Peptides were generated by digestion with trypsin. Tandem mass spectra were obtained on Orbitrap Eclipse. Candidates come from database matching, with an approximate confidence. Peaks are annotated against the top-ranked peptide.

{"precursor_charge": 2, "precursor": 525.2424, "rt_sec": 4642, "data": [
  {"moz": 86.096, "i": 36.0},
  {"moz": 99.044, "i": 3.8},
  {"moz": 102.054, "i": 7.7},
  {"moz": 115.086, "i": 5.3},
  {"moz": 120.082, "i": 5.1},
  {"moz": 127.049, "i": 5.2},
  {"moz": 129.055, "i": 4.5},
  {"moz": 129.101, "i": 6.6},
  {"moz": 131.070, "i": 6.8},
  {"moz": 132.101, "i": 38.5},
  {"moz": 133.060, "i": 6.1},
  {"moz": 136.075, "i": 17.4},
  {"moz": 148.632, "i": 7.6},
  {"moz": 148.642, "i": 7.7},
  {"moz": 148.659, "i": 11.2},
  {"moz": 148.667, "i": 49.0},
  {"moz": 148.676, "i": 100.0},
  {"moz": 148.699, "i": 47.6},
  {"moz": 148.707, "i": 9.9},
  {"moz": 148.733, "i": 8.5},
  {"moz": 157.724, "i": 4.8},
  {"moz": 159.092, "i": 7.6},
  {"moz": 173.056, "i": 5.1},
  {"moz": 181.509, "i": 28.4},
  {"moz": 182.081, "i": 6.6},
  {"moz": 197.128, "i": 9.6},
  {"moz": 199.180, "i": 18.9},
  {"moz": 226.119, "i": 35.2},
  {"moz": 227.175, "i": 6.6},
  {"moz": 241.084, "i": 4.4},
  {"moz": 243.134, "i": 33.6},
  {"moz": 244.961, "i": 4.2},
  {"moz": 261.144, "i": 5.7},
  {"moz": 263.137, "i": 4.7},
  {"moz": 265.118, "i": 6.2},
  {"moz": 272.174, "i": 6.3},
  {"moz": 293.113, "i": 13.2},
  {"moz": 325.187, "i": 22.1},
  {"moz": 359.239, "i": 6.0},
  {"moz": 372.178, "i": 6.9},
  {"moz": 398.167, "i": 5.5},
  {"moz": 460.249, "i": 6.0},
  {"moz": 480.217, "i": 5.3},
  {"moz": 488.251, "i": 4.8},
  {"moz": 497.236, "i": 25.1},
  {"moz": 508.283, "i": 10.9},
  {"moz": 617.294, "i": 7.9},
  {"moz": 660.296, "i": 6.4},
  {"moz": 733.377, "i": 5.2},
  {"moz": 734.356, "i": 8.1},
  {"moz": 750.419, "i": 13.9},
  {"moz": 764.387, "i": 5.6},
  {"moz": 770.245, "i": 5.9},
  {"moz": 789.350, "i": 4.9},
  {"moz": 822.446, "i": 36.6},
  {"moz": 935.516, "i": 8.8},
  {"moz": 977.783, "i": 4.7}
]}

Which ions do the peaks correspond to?
132.101 = y1 +L | 261.144 = y2 +E | 173.056 = b2 +GD | 398.167 = b4 +PQ | 497.236 = b5 +V | 660.296 = b6 +Y | 243.134 = y2-H2O | 372.178 = y3-H2O | 325.187 = internal PQV | 488.251 = internal PQVY | 617.294 = internal PQVYE | 86.096 = L/I immonium | 102.054 = E immonium | 136.075 = Y immonium

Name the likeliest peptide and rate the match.
GDPQVYEEL
Conf.: secure

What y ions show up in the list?
y1 and y2.

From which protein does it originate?
Eukaryotic translation initiation factor 3 subunit L (EIF3L, Q9Y262), residues 404 to 412.

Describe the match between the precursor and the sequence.
The mass error is -1.0 ppm, as the calculated m/z is 525.2429.

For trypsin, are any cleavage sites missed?
Count: 0.